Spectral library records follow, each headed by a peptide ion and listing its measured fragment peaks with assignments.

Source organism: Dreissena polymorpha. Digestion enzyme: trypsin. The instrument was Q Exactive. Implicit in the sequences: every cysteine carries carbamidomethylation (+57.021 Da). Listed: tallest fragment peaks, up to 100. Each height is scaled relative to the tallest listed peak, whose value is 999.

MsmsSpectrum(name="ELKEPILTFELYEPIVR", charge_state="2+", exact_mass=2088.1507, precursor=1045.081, ions={147.113: 41, 155.081: 26, 159.091: 76, 167.082: 19, 169.096: 31, 171.113: 32, 175.119: (217, "y(1)"), 183.149: (90, "internal PI-CO"), 185.092: 34, 186.123: 24, 187.144: 37, 195.112: 70, 197.128: 41, 199.107: 24, 199.180: (110, "internal IL-CO"), 200.139: 67, 201.122: 33, 211.144: (86, "internal PI"), 213.087: 29, 213.160: (22, "internal IV"), 215.139: (126, "a(2)"), 216.098: 34, 217.135: 22, 227.174: (76, "internal IL"), 228.133: 86, 228.175: 21, 229.118: 21, 240.134: (99, "internal KE-H2O"), 242.149: 24, 242.186: (27, "internal LK"), 243.109: 35, 243.134: (67, "b(2)"), 245.078: 21, 249.160: 26, 251.151: 29, 258.109: 24, 258.144: (43, "internal KE"), 260.197: 20, 268.163: 22, 276.138: 21, 276.167: 229, 284.196: 30, 286.143: 40, 294.182: 31, 311.173: 30, 319.107: 34, 324.226: (26, "internal PIL"), 328.194: 33, 353.219: (38, "b(3)-H2O"), 371.229: (96, "b(3)"), 382.212: 27, 399.228: 81, 464.250: 46, 467.300: (26, "y(4)-NH3"), 481.277: 34, 482.262: (345, "b(4)-H2O"), 484.326: (236, "y(4)"), 500.272: (346, "b(4)"), 558.198: 32, 613.368: (34, "y(5)"), 629.243: 42, 700.278: 36, 724.376: 24, 736.343: 25, 754.900: 45, 776.425: (90, "y(6)"), 795.448: (25, "y(13) 2+"), 807.415: 27, 831.420: 28, 867.414: 34, 889.508: (98, "y(7)"), 923.968: 77, 942.459: 35, 945.466: 28, 1018.556: (85, "y(8)"), 1019.541: 44, 1023.506: 31, 1036.529: 83, 1037.509: 32, 1165.597: 223, 1252.591: 44, 1266.672: (331, "y(10)"), 1379.751: (222, "y(11)"), 1399.730: 40, 1409.617: 75, 1434.740: 109, 1435.760: 179, 1460.729: 97, 1461.729: 105, 1462.715: 34, 1477.749: 87, 1478.756: 142, 1479.781: 37, 1492.811: 80, 1504.688: 34, 1589.892: (999, "y(13)"), 1718.933: (193, "y(14)"), 1719.958: 153, 1720.909: 40, 1813.812: 36})
Posterior probability: 99%

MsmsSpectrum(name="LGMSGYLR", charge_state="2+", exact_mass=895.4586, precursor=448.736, ions={70.066: 125, 72.081: 110, 84.045: 23, 84.081: 64, 86.097: (999, "Imm-L/I"), 102.055: 24, 104.053: (437, "Imm-M"), 110.072: 61, 112.087: (26, "Imm-R-NH3"), 113.071: 28, 115.087: 11, 120.081: 90, 129.102: 75, 130.065: 13, 130.086: 23, 136.075: (65, "Imm-Y"), 143.118: (78, "a(2)"), 147.112: 25, 158.092: (29, "y(1)-NH3"), 159.091: 21, 171.113: (122, "b(2)"), 175.119: (172, "y(1)"), 185.164: 28, 191.084: (24, "internal MS-CO"), 201.122: 11, 207.112: 104, 213.974: 20, 217.097: 29, 219.079: (13, "internal MS"), 235.106: 11, 271.177: (55, "y(2)-NH3"), 288.203: (26, "y(2)"), 308.123: (42, "internal SGY"), 350.147: 12, 361.026: 35, 362.025: 46, 451.268: (12, "y(3)"), 508.288: (141, "y(4)"), 526.335: 12, 565.274: 24, 578.293: (14, "y(5)-NH3"), 595.320: (407, "y(5)"), 605.301: 29, 664.341: 39, 726.361: (117, "y(6)"), 766.360: (10, "y(7)-NH3"), 783.226: 11, 783.381: (294, "y(7)")})
Posterior probability: 99%

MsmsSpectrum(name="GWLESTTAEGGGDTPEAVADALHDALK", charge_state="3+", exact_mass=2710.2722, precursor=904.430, ions={187.087: 95, 187.144: 76, 197.129: 72, 199.107: (44, "internal TP"), 201.123: 28, 215.139: (99, "internal LE-CO"), 216.113: (322, "a(2)"), 217.081: (33, "internal ES"), 227.103: (152, "internal PE"), 230.076: (37, "internal GGD"), 230.113: 27, 240.132: 83, 242.150: (28, "internal AVA"), 243.133: (203, "internal LE"), 244.108: (999, "b(2)"), 244.132: 35, 258.107: (28, "internal AEG"), 260.196: (40, "y(2)"), 261.158: 27, 272.124: 35, 274.102: (27, "internal GDT"), 287.097: (46, "internal GGGD"), 288.203: 30, 298.140: (139, "internal PEA"), 304.948: 31, 312.165: 25, 330.165: (42, "internal LES"), 331.232: (103, "y(3)"), 343.159: 28, 357.192: (201, "b(3)"), 369.215: 27, 388.147: 86, 397.150: 27, 398.171: 26, 416.138: 29, 437.210: 34, 446.262: (145, "y(4)"), 454.191: 28, 458.240: (37, "a(4)"), 486.235: (84, "b(4)"), 499.180: 116, 517.192: 39, 565.309: (27, "y(5)-H2O"), 570.211: 36, 583.321: (237, "y(5)"), 588.226: 32, 623.274: 43, 656.303: (35, "b(6)-H2O"), 667.271: 34, 674.308: (28, "b(6)"), 675.356: (210, "y(13) 2+"), 694.317: 31, 696.401: (115, "y(6)"), 717.374: (34, "y(14)-NH3 2+"), 725.875: (41, "y(14) 2+"), 739.347: 31, 757.359: (28, "b(7)-H2O"), 762.347: 28, 767.442: (255, "y(7)"), 784.348: 30, 793.383: 27, 807.402: 32, 840.410: (34, "y(17) 2+"), 861.434: 36, 865.430: (28, "y(8)-NH3"), 866.419: 33, 868.925: (127, "y(18) 2+"), 882.469: (227, "y(8)"), 887.443: 29, 924.450: (34, "y(19)-H2O 2+"), 924.941: (79, "y(19)-NH3 2+"), 933.450: (37, "y(19) 2+"), 953.506: (608, "y(9)"), 968.974: (43, "y(20) 2+"), 969.469: 104, 977.494: 42, 991.507: 35, 1019.480: (121, "y(21) 2+"), 1040.034: 30, 1052.572: (265, "y(10)"), 1054.564: 33, 1058.595: 38, 1090.528: 41, 1091.512: 33, 1113.536: (39, "y(23) 2+"), 1114.023: 34, 1123.613: (266, "y(11)"), 1203.593: 77, 1252.645: (102, "y(12)"), 1287.682: 39, 1331.694: (45, "y(13)-H2O"), 1349.705: (875, "y(13)"), 1433.734: (129, "y(14)-NH3"), 1450.760: (152, "y(14)"), 1451.744: 93, 1566.787: 34, 1622.821: (38, "y(16)"), 1679.803: (70, "y(17)"), 1736.819: (127, "y(18)"), 1865.910: (37, "y(19)")})
Posterior probability: 99%

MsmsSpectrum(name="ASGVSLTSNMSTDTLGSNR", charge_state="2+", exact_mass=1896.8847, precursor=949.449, ions={138.054: 65, 147.113: 99, 155.081: 81, 173.091: 111, 173.128: 90, 175.119: (91, "y(1)"), 198.087: (220, "b(3)-H2O"), 201.087: 225, 204.087: 76, 213.086: 99, 213.168: 126, 213.192: 242, 216.097: (120, "b(3)"), 217.082: (87, "internal TD"), 226.118: (132, "internal SGV-H2O"), 231.060: 63, 231.098: 104, 241.081: 535, 244.129: (75, "internal SGV"), 244.165: 77, 245.076: 87, 254.115: 183, 259.091: 350, 269.159: 63, 285.120: 64, 287.170: 280, 311.136: 104, 352.113: 74, 361.108: 78, 370.123: 254, 380.193: 135, 382.172: 110, 388.134: 112, 433.214: (238, "y(4)"), 444.246: 86, 499.164: 90, 546.296: (75, "y(5)"), 647.352: (433, "y(6)"), 732.374: 87, 762.373: (77, "y(7)"), 863.413: (118, "y(8)"), 940.477: 110, 957.454: 85, 1070.541: 76, 1081.490: (307, "y(10)"), 1088.551: 119, 1195.526: (396, "y(11)"), 1282.574: (682, "y(12)"), 1383.613: (999, "y(13)"), 1496.689: (114, "y(14)"), 1583.728: (485, "y(15)")})
Posterior probability: 99%